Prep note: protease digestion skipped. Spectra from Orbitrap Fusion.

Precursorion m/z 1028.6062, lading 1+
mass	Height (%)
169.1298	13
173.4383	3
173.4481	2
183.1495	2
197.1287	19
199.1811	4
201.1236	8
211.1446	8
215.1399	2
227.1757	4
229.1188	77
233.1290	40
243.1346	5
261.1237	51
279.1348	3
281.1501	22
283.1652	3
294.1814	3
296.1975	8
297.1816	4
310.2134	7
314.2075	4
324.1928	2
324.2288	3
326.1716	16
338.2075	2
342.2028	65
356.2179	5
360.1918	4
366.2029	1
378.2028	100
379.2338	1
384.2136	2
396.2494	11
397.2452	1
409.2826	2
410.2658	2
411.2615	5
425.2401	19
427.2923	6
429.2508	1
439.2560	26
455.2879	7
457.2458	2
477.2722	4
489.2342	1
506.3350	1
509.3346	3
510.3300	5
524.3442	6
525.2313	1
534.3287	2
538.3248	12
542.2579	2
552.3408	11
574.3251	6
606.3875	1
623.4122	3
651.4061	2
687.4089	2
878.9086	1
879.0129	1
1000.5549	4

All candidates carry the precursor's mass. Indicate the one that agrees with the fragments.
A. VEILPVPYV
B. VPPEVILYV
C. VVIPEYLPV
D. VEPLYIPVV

Chosen: A (VEILPVPYV). The b and y ion matches total 10 for A, 4 for B, 3 for C and 5 for D.

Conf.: near certain, 99%
Peak annotations:
| m/z | ion |
|---|---|
| 183.1495 | int. LP-CO |
| 197.1287 | int. PV |
| 199.1811 | int. IL-CO |
| 201.1236 | a2 |
| 211.1446 | int. LP |
| 215.1399 | int. EI-CO |
| 227.1757 | int. IL |
| 229.1188 | b2 |
| 233.1290 | int. PY-CO |
| 243.1346 | int. EI |
| 261.1237 | int. PY |
| 281.1501 | y2 |
| 294.1814 | int. PVP |
| 310.2134 | int. LPV |
| 314.2075 | a3 |
| 324.2288 | int. ILP |
| 338.2075 | int. EIL-H2O |
| 342.2028 | b3 |
| 356.2179 | int. EIL |
| 360.1918 | y3-H2O |
| 378.2028 | y3 |
| 427.2923 | a4 |
| 455.2879 | b4 |
| 457.2458 | int. PVPY |
| 477.2722 | y4 |
| 524.3442 | a5 |
| 534.3287 | b5-H2O |
| 552.3408 | b5 |
| 574.3251 | y5 |
| 623.4122 | a6 |
| 651.4061 | b6 |
| 687.4089 | y6 |